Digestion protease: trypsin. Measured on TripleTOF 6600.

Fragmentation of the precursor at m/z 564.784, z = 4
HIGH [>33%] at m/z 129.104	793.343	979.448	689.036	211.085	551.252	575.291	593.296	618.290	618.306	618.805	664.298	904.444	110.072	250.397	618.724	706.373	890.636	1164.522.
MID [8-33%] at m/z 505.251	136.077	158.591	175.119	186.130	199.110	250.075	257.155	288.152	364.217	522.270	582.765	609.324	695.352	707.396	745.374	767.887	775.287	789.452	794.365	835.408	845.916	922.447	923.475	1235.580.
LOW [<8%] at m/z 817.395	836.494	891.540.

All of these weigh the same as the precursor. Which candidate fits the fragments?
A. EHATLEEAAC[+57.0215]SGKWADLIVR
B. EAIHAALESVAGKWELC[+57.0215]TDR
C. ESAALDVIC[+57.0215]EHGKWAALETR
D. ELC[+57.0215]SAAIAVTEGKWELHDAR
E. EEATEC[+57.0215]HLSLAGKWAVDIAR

The answer is B, EAIHAALESVAGKWELC[+57.0215]TDR. The number of matched b and y ions is 1 for A, 14 for B, 2 for C, 2 for D and 2 for E.

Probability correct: 99%
Peak identities:
* 175.119 = y1
* 664.298 = y5
* 793.343 = y6
* 979.448 = y7
* 1164.522 = y9
* 582.765 = y9^2+
* 1235.580 = y10
* 618.290 = y10^2+
* 522.270 = b5
* 593.296 = b6
* 706.373 = b7
* 835.408 = b8
* 922.447 = b9
* 575.291 = b12^2+
* 288.152 = b6-H2O^2+
* 817.395 = b8-H2O
* 904.444 = b9-H2O
* 257.155 = int. AGK
* 110.072 = imm H